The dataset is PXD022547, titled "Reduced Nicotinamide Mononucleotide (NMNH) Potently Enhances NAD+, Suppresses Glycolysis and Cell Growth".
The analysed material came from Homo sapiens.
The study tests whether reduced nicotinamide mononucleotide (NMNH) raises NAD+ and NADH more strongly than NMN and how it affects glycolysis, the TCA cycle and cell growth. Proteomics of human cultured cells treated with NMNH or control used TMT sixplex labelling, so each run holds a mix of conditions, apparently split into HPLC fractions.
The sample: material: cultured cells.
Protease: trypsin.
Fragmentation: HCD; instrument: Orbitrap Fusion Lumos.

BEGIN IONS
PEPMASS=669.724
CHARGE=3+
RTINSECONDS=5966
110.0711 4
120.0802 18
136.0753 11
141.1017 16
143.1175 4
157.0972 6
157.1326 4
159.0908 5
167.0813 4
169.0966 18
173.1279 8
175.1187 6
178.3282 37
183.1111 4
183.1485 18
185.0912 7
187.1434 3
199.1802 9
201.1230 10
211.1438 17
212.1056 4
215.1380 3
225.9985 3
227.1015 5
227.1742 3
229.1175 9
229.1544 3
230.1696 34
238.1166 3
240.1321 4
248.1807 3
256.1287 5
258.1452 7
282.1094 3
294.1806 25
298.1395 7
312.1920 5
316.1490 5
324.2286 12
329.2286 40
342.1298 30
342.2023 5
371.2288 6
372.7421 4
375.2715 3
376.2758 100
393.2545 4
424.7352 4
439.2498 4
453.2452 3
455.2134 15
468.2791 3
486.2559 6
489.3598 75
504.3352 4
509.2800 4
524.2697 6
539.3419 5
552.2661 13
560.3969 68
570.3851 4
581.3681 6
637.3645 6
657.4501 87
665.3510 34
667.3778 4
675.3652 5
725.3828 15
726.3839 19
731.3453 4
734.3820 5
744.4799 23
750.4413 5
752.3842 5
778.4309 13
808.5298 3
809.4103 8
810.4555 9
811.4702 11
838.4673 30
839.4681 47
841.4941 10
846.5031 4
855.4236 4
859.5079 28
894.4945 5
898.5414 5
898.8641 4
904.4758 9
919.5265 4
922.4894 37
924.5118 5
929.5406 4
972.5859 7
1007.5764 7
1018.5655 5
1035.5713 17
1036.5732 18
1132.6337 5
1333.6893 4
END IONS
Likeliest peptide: LPEDPLLSGLLDSPALK(+229.16) (0.99)
Chemical formula: C89[13C]4H156N19[15N]O28
Explained intensity: 69%
Backbone bonds with an ion: 13 of 16
Source protein: Fatty acid synthase (FASN, P49327)
Protein positions: 1209-1225
Protein's organism: Homo sapiens
Measured neutral mass: 2006.150 Da
Order taken from the database: L1-P2, E3-D4, S8-G9
Assignments:
- internal PA-CO, 141.1017
- internal SP-CO, 157.0972
- internal SP-H2O, 167.0813
- internal PA, 169.0966
- internal LS-CO, 173.1279
- internal LS-H2O, 183.1111
- a2, 183.1485
- internal SP, 185.0912
- internal LL-CO, 199.1802
- internal LS, 201.1230
- b2, 211.1438
- internal PE, 227.1015
- internal LL, 227.1742
- internal LD, 229.1175
- cleaved tag, 230.1696
- internal SPA-H2O, 238.1166
- internal LSG-H2O, 240.1321
- internal SPA, 256.1287
- internal LSG, 258.1452
- internal LDS-H2O, 298.1395
- a3, 312.1920
- internal LDS, 316.1490
- internal PLL, 324.2286
- y4^2, 329.2286
- internal PED, 342.1298
- internal LLD, 342.2023
- internal LLSG, 371.2288
- y5^2, 372.7421
- y1, 376.2758
- b4, 455.2134
- internal PLLSG, 468.2791
- y2, 489.3598
- a5, 524.2697
- b5, 552.2661
- y3, 560.3969
- internal PLLSGL, 581.3681
- y4, 657.4501
- b6, 665.3510
- y5, 744.4799
- a7, 750.4413
- b7, 778.4309
- y6-H2O, 841.4941
- y6, 859.5079
- a9, 894.4945
- b9-H2O, 904.4758
- b9, 922.4894
- y7, 972.5859
- a10, 1007.5764
- b10, 1035.5713
- b10 13C, 1036.5732